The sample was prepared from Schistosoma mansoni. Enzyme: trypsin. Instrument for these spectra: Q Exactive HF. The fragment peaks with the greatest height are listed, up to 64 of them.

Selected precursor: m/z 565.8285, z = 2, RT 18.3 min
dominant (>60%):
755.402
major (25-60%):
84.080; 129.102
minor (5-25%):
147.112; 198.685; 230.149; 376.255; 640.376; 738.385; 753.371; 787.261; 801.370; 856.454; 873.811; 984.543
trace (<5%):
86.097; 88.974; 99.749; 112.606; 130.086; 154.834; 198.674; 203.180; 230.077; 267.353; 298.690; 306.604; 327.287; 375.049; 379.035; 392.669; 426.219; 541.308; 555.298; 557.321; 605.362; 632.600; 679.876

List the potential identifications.
RPLSSVDTKK
Certainty: confident

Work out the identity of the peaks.
  147.112 y1
  376.255 y3
  541.308 b5
  640.376 b6
  755.402 b7
  856.454 b8
  984.543 b9
  129.102 y1-H2O
  130.086 y1-NH3
  557.321 prec-NH3++
  230.149 int(TK)
  84.080 imm K-NH3
  86.097 imm L/I

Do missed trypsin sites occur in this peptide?
The count is 1, after K9.

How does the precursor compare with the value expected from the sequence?
Computed m/z 565.8300, giving -2.7 ppm error.